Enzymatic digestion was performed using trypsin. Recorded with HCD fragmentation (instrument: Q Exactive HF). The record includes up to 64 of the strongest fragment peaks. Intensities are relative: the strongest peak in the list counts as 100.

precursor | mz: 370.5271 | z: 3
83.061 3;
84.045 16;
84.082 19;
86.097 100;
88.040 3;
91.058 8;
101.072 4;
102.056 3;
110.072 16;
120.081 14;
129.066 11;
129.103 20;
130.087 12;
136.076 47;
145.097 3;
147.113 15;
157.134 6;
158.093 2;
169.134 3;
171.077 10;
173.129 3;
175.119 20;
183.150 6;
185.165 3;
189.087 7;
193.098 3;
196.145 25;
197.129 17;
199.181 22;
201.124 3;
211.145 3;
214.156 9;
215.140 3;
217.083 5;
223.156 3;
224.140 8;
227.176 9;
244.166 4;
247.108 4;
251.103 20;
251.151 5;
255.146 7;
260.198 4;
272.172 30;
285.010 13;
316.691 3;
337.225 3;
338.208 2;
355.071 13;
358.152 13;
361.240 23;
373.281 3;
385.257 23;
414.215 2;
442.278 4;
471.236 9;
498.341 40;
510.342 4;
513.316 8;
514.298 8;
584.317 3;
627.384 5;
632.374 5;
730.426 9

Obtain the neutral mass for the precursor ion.
Mass (neutral) 1108.559 Da, computed as (m/z − 1.00728) × 3.

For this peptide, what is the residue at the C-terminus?
That is lysine (K).

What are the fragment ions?
84.082 (imm. K-NH3); 86.097 (imm. L/I); 88.040 (imm. D); 110.072 (imm. H); 129.103 (y1-H2O); 130.087 (y1-NH3); 136.076 (imm. Y); 147.113 (y1); 189.087 (a2); 217.083 (b2); 260.198 (y2); 358.152 (int(GYH)); 373.281 (y3); 414.215 (int(YHI)); 471.236 (int(GYHI)); 510.342 (y4); 730.426 (y6)

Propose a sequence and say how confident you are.
TDYGYHIIK
Estimated confidence: 99%
Runners-up: -

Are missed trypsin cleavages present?
There are none.